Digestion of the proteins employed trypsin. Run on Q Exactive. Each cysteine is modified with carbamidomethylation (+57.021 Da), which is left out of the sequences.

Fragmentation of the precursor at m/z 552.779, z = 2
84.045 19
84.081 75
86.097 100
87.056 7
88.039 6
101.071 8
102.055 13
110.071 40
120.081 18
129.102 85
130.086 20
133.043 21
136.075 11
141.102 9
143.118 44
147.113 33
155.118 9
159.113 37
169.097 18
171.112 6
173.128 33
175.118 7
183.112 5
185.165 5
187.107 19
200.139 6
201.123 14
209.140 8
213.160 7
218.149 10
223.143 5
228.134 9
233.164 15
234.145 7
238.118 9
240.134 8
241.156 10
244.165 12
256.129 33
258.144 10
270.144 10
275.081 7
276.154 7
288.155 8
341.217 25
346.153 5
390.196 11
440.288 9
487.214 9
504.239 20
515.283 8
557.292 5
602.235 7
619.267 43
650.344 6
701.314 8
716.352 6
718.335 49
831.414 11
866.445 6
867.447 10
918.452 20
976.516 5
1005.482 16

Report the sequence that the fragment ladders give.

The precursor ion at m/z 552.779 carries charge 2+, so its neutral mass is 1103.543 Da.

y series (read from the C-terminus; start 19.018, water plus a proton):
y1 147.113: +128.095 = K
y2 276.154: +129.041 = E
y3 390.196: +114.042 = N
y4 504.239: +114.043 = N
y5 619.267: +115.028 = D
y6 718.335: +99.068 = V
y7 831.414: +113.079 = L/I
y8 918.452: +87.038 = S
y9 1005.482: +87.030 = S
Final y -> MH+: 99.07 = V

VSSLVDNNEK, calculated mass 1103.546 Da, is the peptide that was matched. The mass differences alone cannot distinguish L from I.

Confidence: 99%
Peak identities:
147.113,y1
276.154,y2
390.196,y3
504.239,y4
619.267,y5
718.335,y6
831.414,y7
918.452,y8
1005.482,y9
187.107,b2
129.102,y1-H2O
130.086,y1-NH3
258.144,y2-H2O
487.214,y4-NH3
602.235,y5-NH3
701.314,y6-NH3
169.097,b2-H2O
256.129,b3-H2O
159.113,a2
173.128,SL-CO internal
183.112,SL-H2O internal
185.165,LV-CO internal
201.123,SL internal
213.160,LV internal
270.144,SSL-H2O internal
288.155,SSL internal
84.045,immonium E-H2O
84.081,immonium K-NH3
86.097,immonium L/I
87.056,immonium N
88.039,immonium D
102.055,immonium E